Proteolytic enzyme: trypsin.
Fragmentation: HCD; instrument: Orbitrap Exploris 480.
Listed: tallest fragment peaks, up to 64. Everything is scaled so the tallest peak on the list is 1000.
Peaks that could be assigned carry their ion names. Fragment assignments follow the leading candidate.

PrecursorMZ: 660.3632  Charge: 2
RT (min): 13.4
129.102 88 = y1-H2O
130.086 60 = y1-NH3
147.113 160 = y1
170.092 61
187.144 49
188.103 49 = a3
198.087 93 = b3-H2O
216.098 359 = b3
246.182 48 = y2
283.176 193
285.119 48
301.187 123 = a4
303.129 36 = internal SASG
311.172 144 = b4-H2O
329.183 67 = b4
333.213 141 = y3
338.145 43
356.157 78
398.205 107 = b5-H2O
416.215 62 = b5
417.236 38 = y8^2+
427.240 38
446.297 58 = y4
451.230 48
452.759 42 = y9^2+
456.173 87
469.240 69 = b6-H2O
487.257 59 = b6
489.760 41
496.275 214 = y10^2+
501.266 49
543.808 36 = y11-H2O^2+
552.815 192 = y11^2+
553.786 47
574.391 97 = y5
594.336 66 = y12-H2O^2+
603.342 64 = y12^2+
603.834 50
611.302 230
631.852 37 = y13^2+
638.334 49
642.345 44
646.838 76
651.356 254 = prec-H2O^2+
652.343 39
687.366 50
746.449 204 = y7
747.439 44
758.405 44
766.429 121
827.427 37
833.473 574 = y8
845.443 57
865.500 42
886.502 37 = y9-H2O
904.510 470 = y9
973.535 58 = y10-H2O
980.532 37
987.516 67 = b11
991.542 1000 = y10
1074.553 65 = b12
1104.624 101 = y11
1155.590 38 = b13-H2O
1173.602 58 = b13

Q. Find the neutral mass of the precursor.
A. By the relation M = (m/z − 1.00728) × 2, M is 1318.712 Da.

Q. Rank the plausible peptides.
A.
#1 GGTLSASGDKISVK (confidence 99%)